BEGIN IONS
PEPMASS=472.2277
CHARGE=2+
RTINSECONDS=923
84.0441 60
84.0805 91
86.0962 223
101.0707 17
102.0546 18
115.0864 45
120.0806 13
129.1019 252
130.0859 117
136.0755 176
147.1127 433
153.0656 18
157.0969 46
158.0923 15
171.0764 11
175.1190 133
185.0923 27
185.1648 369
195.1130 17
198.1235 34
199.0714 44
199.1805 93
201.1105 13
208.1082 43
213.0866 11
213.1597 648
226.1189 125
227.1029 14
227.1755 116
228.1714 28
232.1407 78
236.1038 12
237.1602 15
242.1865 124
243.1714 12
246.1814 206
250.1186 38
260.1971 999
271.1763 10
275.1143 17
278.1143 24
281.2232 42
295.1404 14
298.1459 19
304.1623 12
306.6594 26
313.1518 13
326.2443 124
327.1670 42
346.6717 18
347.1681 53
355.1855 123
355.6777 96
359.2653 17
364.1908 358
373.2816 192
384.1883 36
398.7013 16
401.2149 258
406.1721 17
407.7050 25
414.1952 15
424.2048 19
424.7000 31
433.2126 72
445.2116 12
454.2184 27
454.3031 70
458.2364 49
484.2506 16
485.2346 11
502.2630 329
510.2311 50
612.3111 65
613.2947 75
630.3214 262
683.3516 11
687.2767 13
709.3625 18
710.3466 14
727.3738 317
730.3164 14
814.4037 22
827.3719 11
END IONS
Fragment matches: -
Putative peptide: no peptide assigned

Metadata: The sample was taken from Lathyrus oleraceus. Experimental condition: material: chloroplast membrane fraction; extract: sucrose gradient membrane fraction, in-gel tryptic digest. The peptides result from digestion with trypsin. Run on Orbitrap Eclipse.